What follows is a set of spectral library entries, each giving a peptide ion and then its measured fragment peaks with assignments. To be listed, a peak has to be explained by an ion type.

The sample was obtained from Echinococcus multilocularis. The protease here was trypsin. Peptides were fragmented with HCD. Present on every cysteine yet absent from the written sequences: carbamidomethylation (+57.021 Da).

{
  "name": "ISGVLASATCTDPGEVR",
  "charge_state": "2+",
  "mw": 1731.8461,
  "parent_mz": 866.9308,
  "mz_array": [173.129, 175.119, 183.113, 185.128, 201.123, 240.134, 244.129, 258.145, 270.181, 274.187, 329.219, 339.203, 357.213, 540.277, 557.304, 672.331, 773.378, 933.412, 1034.458, 1105.495, 1192.526, 1263.565, 1376.650],
  "intensity_array": [2, 8, 2, 3, 7, 16, 19, 12, 4, 13, 21, 4, 21, 4, 100, 2, 4, 6, 15, 11, 22, 18, 10],
  "label": ["a2", "y1", "b2-H2O", "internal LA", "b2", "b3-H2O", "internal SGV", "b3", "internal GVL", "y2", "a4", "b4-H2O", "b4", "y5-NH3", "y5", "y6", "y7", "y8", "y9", "y10", "y11", "y12", "y13"]
}
Confidence: very high

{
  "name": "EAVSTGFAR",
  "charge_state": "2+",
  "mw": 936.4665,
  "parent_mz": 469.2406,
  "mz_array": [72.082, 84.045, 102.055, 120.081, 173.092, 175.119, 183.076, 201.087, 450.246, 551.293, 638.326],
  "intensity_array": [100, 33, 24, 26, 30, 53, 19, 37, 33, 25, 49],
  "label": ["V immonium", "E-H2O immonium", "a1", "F immonium", "a2", "y1", "b2-H2O", "b2", "y4", "y5", "y6"]
}
Confidence: very high

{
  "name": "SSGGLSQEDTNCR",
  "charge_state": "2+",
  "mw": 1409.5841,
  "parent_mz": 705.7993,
  "mz_array": [147.077, 157.060, 175.071, 175.119, 202.082, 214.081, 216.098, 228.134, 271.104, 289.114, 315.166, 335.148, 374.202, 384.188, 402.198, 449.190, 550.239, 665.267, 776.296, 794.307, 904.357, 905.336, 922.367, 991.395, 992.366, 1009.400, 1122.475, 1236.513],
  "intensity_array": [10, 7, 9, 9, 8, 10, 10, 7, 15, 33, 9, 9, 23, 9, 9, 7, 36, 36, 8, 49, 7, 12, 35, 8, 10, 100, 9, 8],
  "label": ["a2", "b2-H2O", "b2", "y1", "internal SGG", "b3-H2O", "internal SQ", "internal GGL", "b4-H2O", "b4", "internal SGGL", "y2", "a5", "b5-H2O", "b5", "y3", "y4", "y5", "y6-H2O", "y6", "y7-H2O", "y7-NH3", "y7", "y8-H2O", "y8-NH3", "y8", "y9", "y11"]
}
Confidence: very high

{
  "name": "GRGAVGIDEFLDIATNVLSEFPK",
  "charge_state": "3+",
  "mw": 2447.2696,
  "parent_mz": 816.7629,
  "mz_array": [201.123, 216.097, 217.081, 226.155, 229.118, 244.165, 245.076, 315.165, 376.186, 386.204, 391.233, 392.145, 441.259, 498.279, 501.752, 502.260, 520.276, 583.368, 607.308, 611.362, 615.811, 720.391, 726.388, 819.460, 855.431, 933.503, 974.499, 1002.499, 1034.550, 1087.581, 1105.589, 1115.583, 1218.678, 1230.609, 1333.695],
  "intensity_array": [19, 11, 9, 14, 16, 82, 30, 11, 20, 10, 51, 14, 15, 10, 8, 9, 11, 11, 48, 35, 13, 39, 54, 17, 100, 26, 17, 51, 47, 18, 48, 16, 8, 76, 16],
  "label": ["internal LS", "internal TN", "internal SE", "y2-H2O", "internal ID", "y2", "internal DE", "internal TNV", "internal FLD", "internal ATNV", "y3", "internal DEF", "b5", "b6", "b10(2+)", "y4-H2O", "y4", "a7", "y5", "b7", "b12(2+)", "y6", "b8", "y7", "b9", "y8", "a10", "b10", "y9", "y10-H2O", "y10", "b11", "y11", "b12", "y12"]
}
Confidence: very high

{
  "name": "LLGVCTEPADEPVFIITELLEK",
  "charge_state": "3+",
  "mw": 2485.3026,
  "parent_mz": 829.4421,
  "mz_array": [197.128, 199.181, 215.139, 227.175, 231.097, 233.164, 243.134, 245.076, 258.144, 261.159, 276.156, 284.124, 284.196, 326.172, 389.240, 391.128, 413.165, 502.323, 631.366, 732.414, 773.382, 845.497, 958.578, 1056.498, 1105.644, 1167.517, 1185.538, 1301.765],
  "intensity_array": [62, 38, 17, 27, 17, 46, 20, 34, 22, 23, 26, 55, 22, 20, 34, 14, 52, 26, 28, 81, 49, 100, 51, 20, 67, 14, 56, 20],
  "label": ["internal PV", "a2", "internal IT", "b2", "internal TE", "internal FI-CO", "internal EL", "internal DE", "y2-H2O", "internal FI", "y2", "internal PAD", "b3", "internal EPV", "y3", "internal CTE", "internal EPAD", "y4", "y5", "y6", "b7", "y7", "y8", "b10", "y9", "b11-H2O", "b11", "y11"]
}
Confidence: very high